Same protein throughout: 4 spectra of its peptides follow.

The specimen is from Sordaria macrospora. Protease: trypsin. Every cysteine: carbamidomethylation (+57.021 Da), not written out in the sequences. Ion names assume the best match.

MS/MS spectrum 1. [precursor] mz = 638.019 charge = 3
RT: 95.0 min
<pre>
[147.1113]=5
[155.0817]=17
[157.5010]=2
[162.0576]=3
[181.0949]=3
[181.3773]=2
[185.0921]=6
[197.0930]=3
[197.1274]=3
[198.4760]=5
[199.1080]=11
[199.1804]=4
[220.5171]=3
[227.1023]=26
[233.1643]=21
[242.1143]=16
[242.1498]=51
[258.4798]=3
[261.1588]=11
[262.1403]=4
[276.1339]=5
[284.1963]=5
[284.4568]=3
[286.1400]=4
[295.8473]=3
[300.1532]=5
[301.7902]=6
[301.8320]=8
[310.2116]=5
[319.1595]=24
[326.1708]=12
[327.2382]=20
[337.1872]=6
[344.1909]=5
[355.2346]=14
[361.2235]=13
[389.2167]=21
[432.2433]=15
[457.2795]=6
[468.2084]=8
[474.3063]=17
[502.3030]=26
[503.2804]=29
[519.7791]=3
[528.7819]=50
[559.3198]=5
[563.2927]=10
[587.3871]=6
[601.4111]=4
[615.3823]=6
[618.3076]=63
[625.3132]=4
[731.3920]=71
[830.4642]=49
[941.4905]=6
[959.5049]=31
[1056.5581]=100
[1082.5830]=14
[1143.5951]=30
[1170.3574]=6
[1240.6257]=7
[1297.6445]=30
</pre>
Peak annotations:
147.1113 y1
155.0817 internal-GP
185.0921 internal-PS
199.1080 internal-PE-CO
227.1023 internal-PE
233.1643 internal-IF-CO
242.1143 internal-GPS
242.1498 b3
261.1588 internal-IF
262.1403 y2
284.1963 internal-GLI
286.1400 internal-LGD
300.1532 internal-IDA
319.1595 y3
326.1708 internal-PEV
327.2382 a4
355.2346 b4
432.2433 y4
474.3063 a5
502.3030 b5
503.2804 y5
519.7791 y10-H2O++
528.7819 y10++
563.2927 y11-H2O++
587.3871 a6
615.3823 b6
618.3076 y6
625.3132 internal-PEVIDA
731.3920 y7
830.4642 y8
941.4905 y9-H2O
959.5049 y9
1056.5581 y10
1082.5830 b11
1143.5951 y11
1240.6257 y12
1297.6445 y13
Proposed sequence: AGLIFIGPSPEVIDALGDK [99%]

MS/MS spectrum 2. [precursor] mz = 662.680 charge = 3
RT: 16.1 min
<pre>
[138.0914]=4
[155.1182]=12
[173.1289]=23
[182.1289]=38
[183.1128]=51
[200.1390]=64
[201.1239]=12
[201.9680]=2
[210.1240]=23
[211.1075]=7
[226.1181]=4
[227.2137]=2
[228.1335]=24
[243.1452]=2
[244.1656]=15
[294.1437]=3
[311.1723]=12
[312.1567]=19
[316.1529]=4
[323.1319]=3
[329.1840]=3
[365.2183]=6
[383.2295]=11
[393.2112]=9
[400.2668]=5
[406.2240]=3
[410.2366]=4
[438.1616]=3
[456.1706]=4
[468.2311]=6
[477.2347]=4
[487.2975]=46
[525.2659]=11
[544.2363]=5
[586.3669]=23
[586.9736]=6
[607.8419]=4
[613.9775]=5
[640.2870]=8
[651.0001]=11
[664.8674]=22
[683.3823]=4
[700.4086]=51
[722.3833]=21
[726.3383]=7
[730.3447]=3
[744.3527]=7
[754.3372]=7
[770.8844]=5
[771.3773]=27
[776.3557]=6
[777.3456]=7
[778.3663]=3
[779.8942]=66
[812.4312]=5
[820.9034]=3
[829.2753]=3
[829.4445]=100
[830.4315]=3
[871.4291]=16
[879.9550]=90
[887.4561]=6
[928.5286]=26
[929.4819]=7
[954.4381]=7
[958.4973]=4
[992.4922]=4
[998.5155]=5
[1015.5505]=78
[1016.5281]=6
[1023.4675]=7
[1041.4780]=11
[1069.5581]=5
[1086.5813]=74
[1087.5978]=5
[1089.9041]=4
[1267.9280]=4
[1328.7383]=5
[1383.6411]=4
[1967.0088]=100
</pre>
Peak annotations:
173.1289 internal-VT-CO
183.1128 internal-VT-H2O
200.1390 a2
201.1239 internal-VT
210.1240 b2-H2O
211.1075 b2-NH3
228.1335 b2
243.1452 internal-NK
244.1656 y2
311.1723 b3-H2O
312.1567 b3-NH3
316.1529 internal-TVD
329.1840 b3
400.2668 y3
406.2240 y7-H2O++
410.2366 b4-H2O
477.2347 b9-H2O++
487.2975 y4
525.2659 b5-H2O
586.3669 y5
586.9736 y16+++
607.8419 y11++
640.2870 b6-H2O
664.8674 y12++
683.3823 y6-NH3
700.4086 y6
722.3833 y13++
754.3372 b7-H2O
770.8844 y14-H2O++
771.3773 y14-NH3++
779.8942 y14++
812.4312 y7-NH3
820.9034 y15-NH3++
829.4445 y7
871.4291 y16-NH3++
879.9550 y16++
928.5286 y8
929.4819 y17++
954.4381 b9-NH3
998.5155 y9-NH3
1015.5505 y9
1041.4780 b10-NH3
1069.5581 y10-NH3
1086.5813 y10
1328.7383 y12
1383.6411 b13-NH3
Proposed sequence: QVTVDDNKASVENVSRPK [99%]

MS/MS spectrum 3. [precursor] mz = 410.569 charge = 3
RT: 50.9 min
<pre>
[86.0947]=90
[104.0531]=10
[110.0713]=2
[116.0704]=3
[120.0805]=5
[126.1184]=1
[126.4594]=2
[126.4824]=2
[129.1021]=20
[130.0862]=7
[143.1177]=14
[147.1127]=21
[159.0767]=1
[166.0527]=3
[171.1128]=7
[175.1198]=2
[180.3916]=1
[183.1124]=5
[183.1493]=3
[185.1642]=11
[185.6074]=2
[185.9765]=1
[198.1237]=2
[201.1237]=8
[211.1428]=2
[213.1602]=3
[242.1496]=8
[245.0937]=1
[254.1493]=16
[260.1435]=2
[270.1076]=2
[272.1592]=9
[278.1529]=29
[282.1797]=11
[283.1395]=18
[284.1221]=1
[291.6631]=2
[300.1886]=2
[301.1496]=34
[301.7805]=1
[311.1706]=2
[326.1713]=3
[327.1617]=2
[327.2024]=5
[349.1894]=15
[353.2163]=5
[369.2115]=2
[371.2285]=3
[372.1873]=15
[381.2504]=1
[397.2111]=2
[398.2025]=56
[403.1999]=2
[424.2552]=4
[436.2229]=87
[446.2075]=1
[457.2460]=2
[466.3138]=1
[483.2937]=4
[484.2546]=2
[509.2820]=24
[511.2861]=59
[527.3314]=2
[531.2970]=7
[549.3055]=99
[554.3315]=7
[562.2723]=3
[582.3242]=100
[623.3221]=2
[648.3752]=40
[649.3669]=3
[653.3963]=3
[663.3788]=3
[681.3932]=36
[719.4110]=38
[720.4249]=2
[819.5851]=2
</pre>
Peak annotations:
86.0947 imm. L/I
104.0531 imm. M
129.1021 y1-H2O
130.0862 y1-NH3
143.1177 internal-AV-CO
147.1127 y1
159.0767 internal-SA
171.1128 internal-AV
183.1124 internal-LS-H2O
183.1493 internal-PL-CO
185.1642 internal-VL-CO
201.1237 internal-LS
211.1428 internal-PL
213.1602 internal-VL
254.1493 internal-LSA-H2O
260.1435 y2-H2O
270.1076 internal-GDP
272.1592 internal-LSA
278.1529 y2
282.1797 internal-PLA
283.1395 b3-H2O
284.1221 b3-NH3
291.6631 b6++
300.1886 internal-VLS
301.1496 b3
326.1713 internal-DPL
349.1894 y3
371.2285 internal-AVLS
381.2504 internal-PLAV
398.2025 b4
403.1999 internal-LSAM
436.2229 y4
483.2937 a5
511.2861 b5
531.2970 y5-H2O
549.3055 y5
554.3315 a6
582.3242 b6
648.3752 y6
653.3963 a7
663.3788 b7-H2O
681.3932 b7
719.4110 y7
Proposed sequence: KGDPLAVLSAMK [99%]

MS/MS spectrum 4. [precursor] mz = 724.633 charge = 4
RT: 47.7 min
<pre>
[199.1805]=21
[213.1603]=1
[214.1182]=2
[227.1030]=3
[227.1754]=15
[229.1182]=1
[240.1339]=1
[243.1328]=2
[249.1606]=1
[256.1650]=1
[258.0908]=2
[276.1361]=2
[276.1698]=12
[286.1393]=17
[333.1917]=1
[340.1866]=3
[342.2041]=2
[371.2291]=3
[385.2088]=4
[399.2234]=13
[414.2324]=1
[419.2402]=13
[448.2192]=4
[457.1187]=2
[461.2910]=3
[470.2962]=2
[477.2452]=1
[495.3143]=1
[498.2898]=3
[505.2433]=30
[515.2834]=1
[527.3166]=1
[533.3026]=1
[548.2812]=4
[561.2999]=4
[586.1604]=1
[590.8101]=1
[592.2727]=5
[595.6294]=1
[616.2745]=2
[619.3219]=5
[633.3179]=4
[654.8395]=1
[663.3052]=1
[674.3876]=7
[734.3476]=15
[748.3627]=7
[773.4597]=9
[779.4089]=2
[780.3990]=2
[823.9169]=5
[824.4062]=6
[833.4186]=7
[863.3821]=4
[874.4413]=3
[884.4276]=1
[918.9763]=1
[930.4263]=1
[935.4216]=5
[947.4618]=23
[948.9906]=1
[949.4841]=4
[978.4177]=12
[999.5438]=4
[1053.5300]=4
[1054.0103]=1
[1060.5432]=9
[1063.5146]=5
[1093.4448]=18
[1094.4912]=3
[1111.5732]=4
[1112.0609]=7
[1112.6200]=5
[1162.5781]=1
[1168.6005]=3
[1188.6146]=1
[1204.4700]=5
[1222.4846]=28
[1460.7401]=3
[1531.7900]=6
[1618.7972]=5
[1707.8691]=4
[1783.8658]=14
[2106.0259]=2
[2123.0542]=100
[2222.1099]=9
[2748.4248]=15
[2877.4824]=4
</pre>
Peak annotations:
199.1805 internal-II-CO
213.1603 internal-IV
214.1182 internal-NV
227.1030 internal-PE
227.1754 internal-II
229.1182 internal-DI
243.1328 internal-EL
258.0908 internal-PC
276.1698 b2
286.1393 internal-GDI
333.1917 b3
340.1866 internal-PEL
342.2041 internal-DII
399.2234 internal-GDII
414.2324 internal-KGDI
448.2192 b4
477.2452 internal-PELH
505.2433 y4
561.2999 b5
592.2727 internal-PELHD
616.2745 y5-NH3
663.3052 internal-PELHDA
674.3876 b6
734.3476 y6
773.4597 b7
823.9169 y15++
833.4186 y7
930.4263 y8-NH3
947.4618 y8
948.9906 y17++
999.5438 b9
1053.5300 y19-NH3++
1060.5432 y9
1111.5732 y20++
1112.6200 b10
1460.7401 y13
1531.7900 y14
1707.8691 b16
1783.8658 y16
2106.0259 y19-NH3
2123.0542 y19
2222.1099 y20
2748.4248 y25
Proposed sequence: FKGDIIVPELHDASGQKINVTQPCTK [99%]

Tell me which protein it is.
Pyruvate carboxylase (SMACR_05967, A0A8S8ZUM7).

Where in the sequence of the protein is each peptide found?
AGLIFIGPSPEVIDALGDK (121-139), FKGDIIVPELHDASGQKINVTQPCTK (487-512), QVTVDDNKASVENVSRPK (1056-1073), KGDPLAVLSAMK (1103-1114).

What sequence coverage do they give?
Covered residues: 75/1153 (7%).